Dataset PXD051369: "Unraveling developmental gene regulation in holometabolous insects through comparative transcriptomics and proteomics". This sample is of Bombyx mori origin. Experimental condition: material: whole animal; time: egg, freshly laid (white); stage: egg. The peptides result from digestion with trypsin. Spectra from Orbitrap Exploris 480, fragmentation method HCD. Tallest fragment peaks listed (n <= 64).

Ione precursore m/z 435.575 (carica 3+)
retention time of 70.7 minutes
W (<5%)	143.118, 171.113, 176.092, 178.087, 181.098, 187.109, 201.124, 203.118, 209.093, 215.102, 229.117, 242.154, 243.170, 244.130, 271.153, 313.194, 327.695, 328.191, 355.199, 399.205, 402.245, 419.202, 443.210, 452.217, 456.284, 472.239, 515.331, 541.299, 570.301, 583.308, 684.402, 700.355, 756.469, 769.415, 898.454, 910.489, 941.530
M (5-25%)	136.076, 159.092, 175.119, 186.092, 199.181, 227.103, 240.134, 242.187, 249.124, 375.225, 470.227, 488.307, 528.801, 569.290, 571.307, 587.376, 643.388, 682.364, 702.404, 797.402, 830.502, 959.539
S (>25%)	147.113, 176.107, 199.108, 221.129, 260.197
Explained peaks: 147.113 y1+ +K, 260.197 y2+ +L, 375.225 y3+ +D, 488.307 y4+ +L, 587.376 y5+ +V, 702.404 y6+ +D, 830.502 y7+ +K, 959.539 y8+ +E, 528.801 y9++ +P, 249.124 b2+ +FT, 242.187 y2-H2O+, 243.170 y2-NH3+, 941.530 y8-H2O+, 221.129 a2+, 171.113 internal TP-CO, 181.098 internal TP-H2O, 187.109 internal DV-CO, 199.108 internal TP, 201.124 internal LD-CO, 209.093 internal PE-H2O, 215.102 internal DV, 227.103 internal PE, 229.117 internal LD, 244.130 internal KD, 355.199 internal PEK, 456.284 internal KDVL, 470.227 internal PEKD, 472.239 internal EKDV, 569.290 internal PEKDV
Candidates, best first:
- FTPEKDVLDLK, very high, 99%
Mods: none | Formula: C60H97N13O19 | Theoretical neutral mass: 1303.7024 Da | Share of listed intensity explained: 59% | Bonds covered: 9 of 10 | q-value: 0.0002 | From protein: MD-2-related lipid-recognition protein 1 (732993, Q1HPS1) | Residues: 60-70 | Protein's organism: Bombyx mori | Neutral mass: 1303.703 Da | Order not fixed by the main ion series: F1-T2